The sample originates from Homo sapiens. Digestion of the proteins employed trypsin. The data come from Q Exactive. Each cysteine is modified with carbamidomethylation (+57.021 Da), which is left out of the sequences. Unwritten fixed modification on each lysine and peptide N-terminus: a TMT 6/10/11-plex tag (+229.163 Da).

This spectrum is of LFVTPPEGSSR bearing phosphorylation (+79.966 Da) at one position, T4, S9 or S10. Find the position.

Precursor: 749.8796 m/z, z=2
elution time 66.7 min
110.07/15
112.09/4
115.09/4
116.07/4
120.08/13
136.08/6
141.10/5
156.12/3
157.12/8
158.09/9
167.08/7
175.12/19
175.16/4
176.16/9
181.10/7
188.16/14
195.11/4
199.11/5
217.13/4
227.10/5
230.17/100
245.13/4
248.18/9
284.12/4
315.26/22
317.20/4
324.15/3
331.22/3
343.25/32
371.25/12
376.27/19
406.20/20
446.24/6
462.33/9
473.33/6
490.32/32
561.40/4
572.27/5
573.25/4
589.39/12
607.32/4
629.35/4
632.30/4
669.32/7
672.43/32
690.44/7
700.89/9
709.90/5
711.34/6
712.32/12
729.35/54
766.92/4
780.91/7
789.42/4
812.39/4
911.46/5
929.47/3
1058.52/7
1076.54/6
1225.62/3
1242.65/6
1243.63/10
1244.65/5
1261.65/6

Fits T4, not S9: y4 at 406.20, y6 at 632.30 and y7 at 729.35. Putting the modification on T4 matches y4 at 406.20, y6 at 632.30 and y7 at 729.35; putting it on S10 does not. Position of the modification: T4. Written out: LFVT[+79.9663]PPEGSSR.

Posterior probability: 99%
Annotation:
- cleaved tag, 230.17
- y7, 729.35
- b1, 343.25
- b2, 490.32
- b4-H3PO4, 672.43
- a1, 315.26
- y4, 406.20
- y1, 175.12
- F immonium, 120.08
- b3, 589.39
- y7-NH3, 712.32
- a2, 462.33
- y1-NH3, 158.09
- prec-H3PO4^2+, 700.89
- y10-H3PO4, 1058.52
- y7-H2O, 711.34
- y9-H3PO4, 911.46
- internal PE, 227.10
- internal PE-CO, 199.11
- y6, 632.30
- internal PP, 195.11
- y8-H3PO4, 812.39
- a3, 561.40
- y2-NH3, 245.13
- internal PEG, 284.12
- R-NH3 immonium, 112.09
- internal PPE, 324.15